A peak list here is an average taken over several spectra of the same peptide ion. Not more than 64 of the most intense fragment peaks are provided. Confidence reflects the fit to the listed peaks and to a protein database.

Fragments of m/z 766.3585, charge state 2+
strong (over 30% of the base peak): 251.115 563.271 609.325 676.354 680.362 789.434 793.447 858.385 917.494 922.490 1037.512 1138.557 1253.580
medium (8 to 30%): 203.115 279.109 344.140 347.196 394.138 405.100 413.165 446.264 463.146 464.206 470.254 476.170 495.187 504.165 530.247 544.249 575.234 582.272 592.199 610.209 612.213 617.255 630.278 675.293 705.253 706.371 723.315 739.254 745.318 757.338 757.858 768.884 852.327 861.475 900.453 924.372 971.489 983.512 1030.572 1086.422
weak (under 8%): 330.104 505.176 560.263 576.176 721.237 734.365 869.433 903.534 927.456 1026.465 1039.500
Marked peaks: y3 at 347.20, y4 at 446.26, y5 at 609.33, y6 at 680.36, y7 at 793.45, y8 at 922.49, y9 at 1037.51, y10 at 1138.56, y11 at 1253.58, b2 at 279.11, b3 at 394.14, b4 at 495.19, b5 at 610.21, b6 at 739.25, b7 at 852.33, b9 at 1086.42, b5-H2O at 592.20, b6-H2O at 721.24, a2 at 251.12, precursor-H2O 2+ at 757.34, internal MDTD at 463.15
Sequences that fit:
- FMDTDELAYVATR: confident, 99%
Modifications: none
Formula: C67H102N16O23S
Stretches of unproven order: F1-M2, A11-R13

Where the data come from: The analysed material came from Zea mays. Ion dissociation was performed by CID.